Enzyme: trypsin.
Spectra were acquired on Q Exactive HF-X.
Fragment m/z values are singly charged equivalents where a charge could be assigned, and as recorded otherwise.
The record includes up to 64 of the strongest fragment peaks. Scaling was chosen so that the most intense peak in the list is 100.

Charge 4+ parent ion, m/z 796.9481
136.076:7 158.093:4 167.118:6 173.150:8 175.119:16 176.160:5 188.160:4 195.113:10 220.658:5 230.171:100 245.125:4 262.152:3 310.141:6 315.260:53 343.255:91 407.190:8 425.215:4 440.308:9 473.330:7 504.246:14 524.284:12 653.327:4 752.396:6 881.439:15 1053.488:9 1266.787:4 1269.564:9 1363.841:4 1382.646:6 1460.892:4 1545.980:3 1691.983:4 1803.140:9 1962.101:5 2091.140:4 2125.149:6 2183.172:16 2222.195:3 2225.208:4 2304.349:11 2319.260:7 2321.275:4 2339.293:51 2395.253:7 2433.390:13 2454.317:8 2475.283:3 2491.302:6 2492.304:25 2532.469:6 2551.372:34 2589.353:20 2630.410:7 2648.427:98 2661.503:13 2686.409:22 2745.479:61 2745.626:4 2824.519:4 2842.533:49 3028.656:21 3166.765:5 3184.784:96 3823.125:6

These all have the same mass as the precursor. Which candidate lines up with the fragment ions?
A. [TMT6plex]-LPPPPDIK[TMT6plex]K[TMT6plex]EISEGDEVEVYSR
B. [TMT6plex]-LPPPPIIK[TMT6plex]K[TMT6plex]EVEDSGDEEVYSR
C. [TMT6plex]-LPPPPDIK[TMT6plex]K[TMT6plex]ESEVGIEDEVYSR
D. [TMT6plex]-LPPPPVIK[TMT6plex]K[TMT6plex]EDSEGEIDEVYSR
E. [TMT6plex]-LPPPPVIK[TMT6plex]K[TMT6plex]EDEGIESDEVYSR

[TMT6plex]-LPPPPDIK[TMT6plex]K[TMT6plex]EISEGDEVEVYSR (A). b and y ion matches: 23 for A, 14 for B, 17 for C, 16 for D and 14 for E.

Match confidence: 0.99
Assigned peaks: Imm-Y 136.076, y1-NH3 158.093, int. PP-CO 167.118, y1 175.119, int. PP 195.113, intact tag 230.171, y2-NH3 245.125, y2 262.152, int. PPD 310.141, a1 315.260, b1 343.255, y3 425.215, b2 440.308, int. PPPPD 504.246, y4 524.284, y5 653.327, y6 752.396, y7 881.439, y9 1053.488, y11 1269.564, y12 1382.646, b10 1803.140, b15 2304.349, y16-H2O 2321.275, y16 2339.293, b16 2433.390, y17 2454.317, b17 2532.469, y18 2551.372, y19-H2O 2630.410, y19 2648.427, b18 2661.503, y20 2745.479, y21-H2O 2824.519, y21 2842.533, precursor 3184.784